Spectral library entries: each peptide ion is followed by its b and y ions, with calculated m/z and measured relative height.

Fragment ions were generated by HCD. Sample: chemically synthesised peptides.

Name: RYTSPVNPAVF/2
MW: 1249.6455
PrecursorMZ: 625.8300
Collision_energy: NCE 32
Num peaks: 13
166.086 7 y1
265.155 9 y2
303.156 6 b5++
352.690 8 b6++
409.711 24 b7++
433.245 6 y4
458.238 28 b8++
493.756 5 b9++
508.251 10 b4
704.373 20 b6
818.416 100 b7
986.505 33 b9
1085.574 3 b10

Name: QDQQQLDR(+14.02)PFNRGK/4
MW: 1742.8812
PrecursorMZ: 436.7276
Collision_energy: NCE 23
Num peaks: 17
244.093 10 b2
296.844 5 y7+++
335.186 5 y8+++
372.151 8 b3
372.881 28 y9+++
415.567 10 y10+++
444.762 13 y7++
458.253 8 y11+++
500.210 5 b4
500.939 6 y12+++
502.275 71 y8++
533.266 7 b13+++
539.281 6 y13+++
558.817 100 y9++
622.847 40 y10++
628.269 2 b5
686.876 10 y11++

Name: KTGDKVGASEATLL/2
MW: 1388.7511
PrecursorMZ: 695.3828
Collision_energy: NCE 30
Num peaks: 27
132.102 6 y1
230.150 6 b2
245.186 54 y2
346.234 9 y3
402.198 14 b4
417.271 3 y4
422.730 2 b9++
487.251 12 b10++
522.770 34 b11++
530.293 15 b5
573.293 100 b12++
580.812 2 y12++
629.362 23 b6
629.836 74 b13++
631.335 2 y13++
686.383 34 b7
757.420 17 b8
844.452 9 b9
860.472 2 y9
973.495 15 b10
988.567 5 y10
1044.532 31 b11
1103.594 2 y11
1145.580 43 b12
1160.616 6 y12
1258.664 6 b13
1261.663 8 y13

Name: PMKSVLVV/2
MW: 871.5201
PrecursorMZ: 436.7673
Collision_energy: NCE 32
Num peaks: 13
118.086 55 y1
217.155 45 y2
229.101 21 b2
272.152 3 b5++
328.694 19 b6++
357.195 34 b3
378.228 7 b7++
444.228 16 b4
543.296 27 b5
644.434 7 y6
656.380 100 b6
755.448 24 b7
775.475 7 y7

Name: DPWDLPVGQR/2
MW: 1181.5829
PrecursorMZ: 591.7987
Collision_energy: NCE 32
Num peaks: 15
175.119 12 y1
213.087 21 b2
278.664 3 y5++
303.178 1 y2
335.206 1 y6++
360.199 6 y3
399.166 21 b3
459.267 4 y4
514.193 33 b4
534.285 8 y9++
556.320 100 y5
627.277 11 b5
669.404 40 y6
784.431 53 y7
970.510 27 y8

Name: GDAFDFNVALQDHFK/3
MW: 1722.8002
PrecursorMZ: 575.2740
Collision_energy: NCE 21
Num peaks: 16
173.056 18 b2
244.093 20 b3
294.181 2 y2
391.161 3 b4
429.727 1 y7++
506.188 2 b5
536.283 5 y9++
546.267 2 y4
609.817 19 y10++
667.330 100 y11++
674.326 4 y5
740.865 68 y12++
776.383 53 y13++
787.410 5 y6
858.447 9 y7
957.515 2 y8

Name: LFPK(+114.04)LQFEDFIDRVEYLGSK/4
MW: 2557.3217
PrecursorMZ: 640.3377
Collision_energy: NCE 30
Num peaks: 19
147.113 5 y1
234.145 3 y2
261.160 13 b2
291.166 7 y3
404.250 2 y4
476.267 4 y8++
533.780 4 y9++
567.314 3 y5
590.322 5 y10++
663.856 15 y11++
721.370 19 y12++
734.379 2 y17+++
766.730 100 y18+++
785.891 14 y13++
815.753 4 y19+++
859.425 17 y14++
923.455 5 y15++
979.997 10 y16++
1101.066 2 y17++

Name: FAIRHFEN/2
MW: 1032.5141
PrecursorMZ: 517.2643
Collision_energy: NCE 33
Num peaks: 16
133.061 26 y1
219.113 23 b2
313.182 21 b5++
386.716 28 b6++
408.212 10 y6++
409.172 3 y3
443.730 10 y7++
451.238 53 b7++
488.298 37 b4
546.231 8 y4
625.357 100 b5
702.332 20 y5
772.425 24 b6
815.416 34 y6
886.453 32 y7
901.468 12 b7

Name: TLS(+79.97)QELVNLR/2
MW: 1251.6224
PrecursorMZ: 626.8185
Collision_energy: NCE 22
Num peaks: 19
175.119 16 y1
215.139 58 b2
288.203 14 y2
382.137 9 b3
402.246 76 y3
436.253 2 y7++
501.314 55 y4
510.196 4 b4
519.753 24 y8++
576.295 8 y9++
614.398 49 y5
639.239 21 b5
743.441 34 y6
752.323 12 b6
851.391 12 b7
871.500 21 y7
965.434 5 b8
1038.498 100 y8
1078.518 5 b9

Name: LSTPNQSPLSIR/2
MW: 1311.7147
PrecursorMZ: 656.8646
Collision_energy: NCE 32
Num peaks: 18
175.119 15 y1
201.123 13 b2
288.203 8 y2
375.235 21 y3
400.735 1 y7++
457.756 2 y8++
488.319 3 y4
506.283 81 y9++
556.807 27 y10++
585.372 100 y5
641.325 1 b6
672.404 35 y6
800.462 31 y7
914.505 23 y8
938.494 1 b9
1011.558 94 y9
1112.606 11 y10
1199.638 9 y11